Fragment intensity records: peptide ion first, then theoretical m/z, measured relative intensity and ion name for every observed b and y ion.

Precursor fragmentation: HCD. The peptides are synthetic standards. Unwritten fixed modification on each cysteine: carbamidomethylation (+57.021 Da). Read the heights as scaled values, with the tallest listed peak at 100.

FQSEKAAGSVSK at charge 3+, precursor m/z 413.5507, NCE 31
147.11 : 58 <y_1>
210.63 : 2 <y_4++>
234.14 : 64 <y_2>
276.13 : 36 <b_2>
333.21 : 12 <y_3>
346.17 : 2 <b_6++>
363.17 : 3 <b_3>
374.22 : 43 <y_8++>
420.25 : 10 <y_4>
438.74 : 7 <y_9++>
477.27 : 53 <y_5>
482.26 : 100 <y_10++>
546.29 : 21 <y_11++>
548.30 : 67 <y_6>
619.34 : 75 <y_7>
691.34 : 3 <b_6>
747.44 : 24 <y_8>
876.48 : 4 <y_9>

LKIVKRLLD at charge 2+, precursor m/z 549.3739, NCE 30
134.04 : 5 <y_1>
242.19 : 45 <b_2>
247.13 : 2 <y_2>
355.27 : 18 <b_3>
426.31 : 8 <b_7++>
428.78 : 28 <y_7++>
454.34 : 4 <b_4>
482.86 : 40 <b_8++>
492.83 : 60 <y_8++>
516.31 : 9 <y_4>
644.41 : 24 <y_5>
738.53 : 4 <b_6>
743.48 : 53 <y_6>
856.56 : 100 <y_7>

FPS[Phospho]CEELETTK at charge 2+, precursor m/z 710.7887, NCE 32
147.11 : 43 <y_1>
245.13 : 37 <b_2>
248.16 : 33 <y_2>
349.21 : 42 <y_3>
412.13 : 11 <b_3>
478.25 : 31 <y_4>
591.33 : 28 <y_5>
637.25 : 100 <y_10++>
720.38 : 36 <y_6>
830.24 : 10 <b_6>
849.42 : 30 <y_7>
1009.45 : 26 <y_8>